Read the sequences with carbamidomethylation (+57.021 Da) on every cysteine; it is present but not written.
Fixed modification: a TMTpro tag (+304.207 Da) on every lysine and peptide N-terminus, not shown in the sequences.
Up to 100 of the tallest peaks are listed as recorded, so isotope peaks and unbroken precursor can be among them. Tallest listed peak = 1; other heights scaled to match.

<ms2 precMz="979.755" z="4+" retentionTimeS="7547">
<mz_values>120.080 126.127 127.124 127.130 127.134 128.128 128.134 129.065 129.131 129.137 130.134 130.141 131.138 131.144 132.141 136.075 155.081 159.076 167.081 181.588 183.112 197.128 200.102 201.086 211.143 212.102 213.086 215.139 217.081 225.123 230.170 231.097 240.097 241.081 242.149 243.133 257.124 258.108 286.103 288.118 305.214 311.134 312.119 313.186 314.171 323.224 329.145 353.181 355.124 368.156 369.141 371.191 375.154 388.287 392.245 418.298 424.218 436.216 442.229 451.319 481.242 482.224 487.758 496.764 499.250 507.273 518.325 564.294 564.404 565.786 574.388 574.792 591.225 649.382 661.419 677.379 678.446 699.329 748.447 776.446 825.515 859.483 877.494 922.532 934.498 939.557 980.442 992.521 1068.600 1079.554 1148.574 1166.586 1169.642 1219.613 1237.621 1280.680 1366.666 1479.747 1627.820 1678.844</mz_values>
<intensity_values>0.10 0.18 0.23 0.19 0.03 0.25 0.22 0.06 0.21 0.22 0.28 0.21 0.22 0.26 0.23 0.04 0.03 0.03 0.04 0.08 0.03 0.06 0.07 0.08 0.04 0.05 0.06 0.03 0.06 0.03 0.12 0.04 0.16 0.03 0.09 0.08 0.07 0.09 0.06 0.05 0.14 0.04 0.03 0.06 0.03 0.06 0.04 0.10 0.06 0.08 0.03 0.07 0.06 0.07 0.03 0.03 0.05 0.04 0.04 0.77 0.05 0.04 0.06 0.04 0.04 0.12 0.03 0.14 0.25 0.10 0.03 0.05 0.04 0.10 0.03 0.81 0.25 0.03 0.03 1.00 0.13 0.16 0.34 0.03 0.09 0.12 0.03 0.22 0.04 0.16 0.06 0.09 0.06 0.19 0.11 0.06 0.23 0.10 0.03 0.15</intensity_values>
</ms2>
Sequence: SDGLVTDSSAELQALEQQLEEAQTENFNIK
Estimated probability: 0.99
Lower-ranked matches: none
Mods: only the fixed ones
Elemental formula: C155[13C]14H273N39[15N]4O62
Intensity explained: 86%
Bond coverage: 21 of 29
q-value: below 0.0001
Species: Mus musculus
Neutral mass: 3914.991 Da
Explained peaks: 451.32: y1; 564.40: y2; 678.45: y3; 825.52: y4; 939.56: y5; 1068.60: y6; 1169.64: y7; 934.50: y13^2; 392.25: b1; 507.27: b2; 564.29: b3; 677.38: b4; 776.45: b5; 877.49: b6; 992.52: b7; 1079.55: b8; 1166.59: b9; 1237.62: b10; 1366.67: b11; 1479.75: b12; 1678.84: b14; 661.42: y3-NH3; 922.53: y5-NH3; 1280.68: y8-NH3; 859.48: b6-H2O; 1148.57: b9-H2O; 1219.61: b10-H2O; 649.38: a4; 748.45: a5; 159.08: SA internal; 200.10: QA internal; 201.09: AE internal; 213.09: TE-H2O internal; 215.14: EL-CO internal; 217.08: TD internal; 225.12: EL-H2O internal; 231.10: TE internal; 240.10: EQ-H2O internal; 242.15: LQ internal; 243.13: EL internal; 257.12: QQ internal; 258.11: EQ internal; 288.12: SAE internal; 311.13: EAQ-H2O internal; 313.19: LQA internal; 314.17: AEL internal; 329.15: EAQ internal; 353.18: ELQ-H2O internal; 371.19: ELQ internal; 375.15: SSAE internal; 442.23: AELQ internal; 499.25: LEQQ internal; 120.08: immonium F; 305.21: whole tag; 126.13: tag reporter; 127.12: tag reporter; 127.13: tag reporter; 127.13: tag reporter; 128.13: tag reporter; 128.13: tag reporter; 129.13: tag reporter; 129.14: tag reporter; 130.13: tag reporter; 130.14: tag reporter; 131.14: tag reporter; 131.14: tag reporter; 132.14: tag reporter

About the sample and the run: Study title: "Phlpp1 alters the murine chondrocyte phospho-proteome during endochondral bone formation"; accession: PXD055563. The sample derives from Mus musculus. Digested with trypsin. Note that the instrument was Orbitrap Fusion Lumos.